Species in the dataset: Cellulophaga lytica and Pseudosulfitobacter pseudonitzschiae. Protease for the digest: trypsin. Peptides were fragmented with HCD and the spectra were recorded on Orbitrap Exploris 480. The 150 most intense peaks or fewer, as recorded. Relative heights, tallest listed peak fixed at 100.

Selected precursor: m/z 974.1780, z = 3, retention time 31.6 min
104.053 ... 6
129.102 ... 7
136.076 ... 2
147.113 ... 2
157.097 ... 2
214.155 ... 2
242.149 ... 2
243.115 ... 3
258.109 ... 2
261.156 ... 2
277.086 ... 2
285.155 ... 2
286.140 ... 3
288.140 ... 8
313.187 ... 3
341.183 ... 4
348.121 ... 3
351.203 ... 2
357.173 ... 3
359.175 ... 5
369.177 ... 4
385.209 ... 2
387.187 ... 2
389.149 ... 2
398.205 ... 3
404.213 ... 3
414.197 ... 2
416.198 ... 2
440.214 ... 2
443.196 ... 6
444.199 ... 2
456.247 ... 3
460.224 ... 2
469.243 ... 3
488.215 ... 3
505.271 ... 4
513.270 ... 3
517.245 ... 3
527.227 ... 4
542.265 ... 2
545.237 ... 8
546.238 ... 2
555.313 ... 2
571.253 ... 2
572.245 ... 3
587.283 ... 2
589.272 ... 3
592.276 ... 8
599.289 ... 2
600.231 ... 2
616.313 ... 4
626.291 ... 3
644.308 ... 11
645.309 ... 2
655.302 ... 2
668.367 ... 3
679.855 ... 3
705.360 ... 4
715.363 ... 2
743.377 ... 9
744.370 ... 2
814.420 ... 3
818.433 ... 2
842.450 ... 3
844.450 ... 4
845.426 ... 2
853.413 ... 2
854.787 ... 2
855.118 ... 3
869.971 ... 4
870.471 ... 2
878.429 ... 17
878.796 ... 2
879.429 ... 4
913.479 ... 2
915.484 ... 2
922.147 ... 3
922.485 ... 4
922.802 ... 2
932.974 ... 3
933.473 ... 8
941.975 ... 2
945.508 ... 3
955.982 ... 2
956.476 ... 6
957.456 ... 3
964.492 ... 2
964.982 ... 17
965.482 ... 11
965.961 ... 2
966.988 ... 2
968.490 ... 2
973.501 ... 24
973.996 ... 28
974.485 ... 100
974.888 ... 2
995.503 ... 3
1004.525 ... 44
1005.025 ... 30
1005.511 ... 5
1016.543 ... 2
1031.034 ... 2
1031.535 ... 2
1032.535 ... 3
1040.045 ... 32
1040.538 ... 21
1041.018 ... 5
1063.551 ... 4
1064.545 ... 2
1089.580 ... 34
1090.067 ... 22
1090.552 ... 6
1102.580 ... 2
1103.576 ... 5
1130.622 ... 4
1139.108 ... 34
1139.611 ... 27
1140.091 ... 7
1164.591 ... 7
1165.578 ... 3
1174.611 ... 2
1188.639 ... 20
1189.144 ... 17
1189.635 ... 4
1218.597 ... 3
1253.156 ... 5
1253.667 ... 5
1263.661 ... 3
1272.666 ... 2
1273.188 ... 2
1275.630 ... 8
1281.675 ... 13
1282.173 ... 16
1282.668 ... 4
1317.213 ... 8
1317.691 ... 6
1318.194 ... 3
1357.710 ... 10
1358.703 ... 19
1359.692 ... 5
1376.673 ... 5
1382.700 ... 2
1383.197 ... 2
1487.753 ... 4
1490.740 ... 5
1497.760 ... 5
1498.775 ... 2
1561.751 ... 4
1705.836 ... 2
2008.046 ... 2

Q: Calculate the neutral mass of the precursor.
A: Result 2919.512 Da; calc: (m/z − 1.00728) × 3.

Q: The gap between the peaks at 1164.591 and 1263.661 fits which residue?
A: The gap comes to 99.070. The residue that fits is valine (V), residue mass 99.068.

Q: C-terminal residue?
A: The residue is lysine (K).

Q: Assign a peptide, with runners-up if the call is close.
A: GVMAGEVVVAPGDKISFVTGKPFEGTAEK
Estimated confidence: 0.99

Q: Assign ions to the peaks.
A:
ion	m/z
y19^2+	1004.525
y22^2+	1139.108
y21^2+	1089.580
y20^2+	1040.045
y19^2+ iso1	1005.025
y22^2+ iso1	1139.611
y20^2+ iso1	1040.538
y23^2+	1188.639
y8	878.429
y23^2+ iso1	1189.144
y25^2+ iso1	1282.173
y25^2+	1281.675
b7	644.308
b8	743.377
b6	545.237
b3	288.140
y26^2+	1317.213
a2	129.102
y11	1164.591
imm(M)	104.053
y14	1497.760
b4	359.175
y24^2+ iso1	1253.667
y24^2+	1253.156
y16^2+	869.971
a7	616.313
y25^2+ iso2	1282.668
y8 iso1	879.429
y10	1063.551
b6-H2O	527.227
y5	505.271
y27^3+ iso1	922.485
y27^3+	922.147
int. PGDK	398.205
a6	517.245
b7-H2O	626.291
y19-H2O^2+	995.503
y12	1263.661
b9	842.450
int. GEV	286.140
y16^2+ iso1	870.471
int. GEVV	385.209
y14 iso1	1498.775
precursor-NH3^3+	968.490
int. AGE	258.109
b7 iso1	645.309
b5	416.198
y27^2+	1382.700
y1	147.113
int. MAGE	389.149
y20-H2O^2+	1031.034
b2	157.097
y27^2+ iso1	1383.197
y18^2+	955.982
y20-H2O^2+ iso1	1031.535
b10	913.479
b6 iso1	546.238
y19	2008.046
y25-NH3^2+	1273.188
y25-H2O^2+	1272.666